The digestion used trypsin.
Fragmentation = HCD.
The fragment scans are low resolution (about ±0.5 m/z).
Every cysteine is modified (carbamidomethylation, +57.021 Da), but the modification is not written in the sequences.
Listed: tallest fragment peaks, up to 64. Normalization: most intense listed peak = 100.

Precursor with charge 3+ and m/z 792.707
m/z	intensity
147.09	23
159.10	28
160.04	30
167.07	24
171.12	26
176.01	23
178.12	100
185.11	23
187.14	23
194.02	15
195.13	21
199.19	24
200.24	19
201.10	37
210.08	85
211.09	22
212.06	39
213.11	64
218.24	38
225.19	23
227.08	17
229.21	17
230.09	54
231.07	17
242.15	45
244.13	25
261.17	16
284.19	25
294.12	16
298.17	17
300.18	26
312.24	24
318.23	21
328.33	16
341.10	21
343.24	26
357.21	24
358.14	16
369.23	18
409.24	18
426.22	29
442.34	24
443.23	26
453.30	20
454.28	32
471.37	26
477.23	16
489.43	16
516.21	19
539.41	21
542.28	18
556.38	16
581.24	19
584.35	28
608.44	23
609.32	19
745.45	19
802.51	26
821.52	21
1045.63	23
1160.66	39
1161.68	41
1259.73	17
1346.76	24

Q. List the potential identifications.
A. LQDNIVAEFSVDENGHMSATAK
Certainty: 0.99
Alternative assignments: none in contention

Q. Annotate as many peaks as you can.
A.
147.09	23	y_1
159.10	28	?
160.04	30	?
167.07	24	?
171.12	26	?
176.01	23	?
178.12	100	?
185.11	23	?
187.14	23	?
194.02	15	?
195.13	21	?
199.19	24	?
200.24	19	?
201.10	37	?
210.08	85	?
211.09	22	?
212.06	39	?
213.11	64	?
218.24	38	y_2
225.19	23	b_2-NH3
227.08	17	?
229.21	17	?
230.09	54	?
231.07	17	?
242.15	45	b_2
244.13	25	?
261.17	16	?
284.19	25	?
294.12	16	?
298.17	17	?
300.18	26	?
312.24	24	?
318.23	21	?
328.33	16	?
341.10	21	?
343.24	26	?
357.21	24	b_3
358.14	16	?
369.23	18	?
409.24	18	?
426.22	29	?
442.34	24	?
443.23	26	?
453.30	20	b_4-H2O
454.28	32	b_4-NH3
471.37	26	b_4
477.23	16	y_5
489.43	16	?
516.21	19	?
539.41	21	?
542.28	18	?
556.38	16	a_5
581.24	19	y_11++
584.35	28	b_5
608.44	23	y_6
609.32	19	?
745.45	19	y_7
802.51	26	y_8
821.52	21	?
1045.63	23	y_10
1160.66	39	y_11
1161.68	41	?
1259.73	17	y_12
1346.76	24	y_13

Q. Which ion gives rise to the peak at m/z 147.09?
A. The peak at m/z 147.09 is the ion y_1, which here means the last residue (K), charge 1+.